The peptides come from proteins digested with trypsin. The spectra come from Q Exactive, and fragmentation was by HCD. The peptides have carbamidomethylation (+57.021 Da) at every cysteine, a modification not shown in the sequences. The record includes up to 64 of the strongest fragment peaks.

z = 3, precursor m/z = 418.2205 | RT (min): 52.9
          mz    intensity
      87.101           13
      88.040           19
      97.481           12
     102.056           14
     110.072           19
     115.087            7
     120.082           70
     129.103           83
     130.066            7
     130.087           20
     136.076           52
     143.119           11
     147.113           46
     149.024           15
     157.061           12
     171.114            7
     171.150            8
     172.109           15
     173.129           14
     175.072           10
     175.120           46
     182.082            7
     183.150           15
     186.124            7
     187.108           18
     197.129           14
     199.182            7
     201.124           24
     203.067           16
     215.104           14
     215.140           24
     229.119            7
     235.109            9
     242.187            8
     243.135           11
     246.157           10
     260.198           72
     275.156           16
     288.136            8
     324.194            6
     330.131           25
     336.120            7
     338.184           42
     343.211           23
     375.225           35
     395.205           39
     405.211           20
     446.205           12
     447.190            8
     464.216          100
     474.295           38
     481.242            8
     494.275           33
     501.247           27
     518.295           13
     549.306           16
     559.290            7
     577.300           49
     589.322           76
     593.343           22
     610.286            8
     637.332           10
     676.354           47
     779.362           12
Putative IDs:
1) KYGDISDVDLK (confidence 99%)
Chemical formula: C55H89N13O20
Precursor mass error: +4.0 ppm
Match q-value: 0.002
Measured neutral mass: 1251.640 Da
Order not fixed by the main ion series: K1-Y2, G3-D4
Annotated peaks: {"y1": 147.113, "y2": 260.198, "y3": 375.225, "y4": 474.295, "y5": 589.322, "y6": 676.354, "y9++": 481.242, "b4": 464.216, "b5": 577.300, "b7": 779.362, "y1-H2O": 129.103, "y1-NH3": 130.087, "y2-H2O": 242.187, "b4-H2O": 446.205, "b4-NH3": 447.190, "b5-H2O": 559.290, "a5": 549.306, "internal-DVD": 330.131, "internal-YGD": 336.120, "D immonium": 88.040, "Y immonium": 136.076}